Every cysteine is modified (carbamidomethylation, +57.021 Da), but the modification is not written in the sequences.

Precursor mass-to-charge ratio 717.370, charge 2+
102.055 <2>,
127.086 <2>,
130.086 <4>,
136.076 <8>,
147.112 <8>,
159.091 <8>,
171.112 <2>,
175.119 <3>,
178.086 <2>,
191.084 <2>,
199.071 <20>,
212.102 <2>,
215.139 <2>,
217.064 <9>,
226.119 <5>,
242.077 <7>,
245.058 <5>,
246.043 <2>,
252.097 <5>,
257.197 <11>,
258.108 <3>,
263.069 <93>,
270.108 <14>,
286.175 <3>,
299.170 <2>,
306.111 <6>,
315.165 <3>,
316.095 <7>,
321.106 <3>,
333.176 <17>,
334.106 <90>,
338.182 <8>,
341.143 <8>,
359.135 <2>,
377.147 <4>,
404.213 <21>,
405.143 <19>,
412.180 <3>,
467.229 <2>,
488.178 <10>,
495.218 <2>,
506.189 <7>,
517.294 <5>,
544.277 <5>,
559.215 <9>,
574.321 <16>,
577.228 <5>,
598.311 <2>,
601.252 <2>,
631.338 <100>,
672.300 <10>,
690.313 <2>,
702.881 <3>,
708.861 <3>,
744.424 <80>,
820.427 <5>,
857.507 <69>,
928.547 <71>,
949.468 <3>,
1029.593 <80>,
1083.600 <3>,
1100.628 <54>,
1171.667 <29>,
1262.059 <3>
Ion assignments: y7+ 631.338, b2+ 263.069, b3+ 334.106, y11+ 1029.593, y8+ 744.424, y10+ 928.547, y9+ 857.507, y12+ 1100.628, y13+ 1171.667, y4+ 404.213, b2-CH4SO+ 199.071, b4+ 405.143, y3+ 333.176, y6+ 574.321, b3-CH4SO+ 270.108, b5-H2O+ 488.178, b7-H2O+ 672.300, b6-H2O+ 559.215, b4-CH4SO+ 341.143, y1+ 147.112, b5+ 506.189, b3-H2O+ 316.095, a3+ 306.111, b6+ 577.228, b2-H2O+ 245.058, y5+ 517.294, y1-NH3+ 130.086, a4+ 377.147, y12-NH3+ 1083.600, y3-H2O+ 315.165, precursor-NH3++ 708.861, int TAL 286.175, int DAA 258.108, int IG 171.112, b7+ 690.313, E immonium 102.055, int GGLA 299.170
Candidate: M[Oxidation]DAATALIGGLAGEK
Chance of being right: 99%
Chemical formula: C60H104N16O22S
Calculated mass: 1432.7232 Da
Intensity explained: 89%
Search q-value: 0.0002
Taxon: Drosophila melanogaster
Measured neutral mass: 1432.725 Da
Order not fixed by the main ion series: M1-D2, G13-E14

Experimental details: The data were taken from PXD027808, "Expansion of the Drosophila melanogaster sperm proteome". The biological source of the sample is Drosophila melanogaster. Enzymatic digestion was performed using trypsin. Instrument of acquisition: Q Exactive.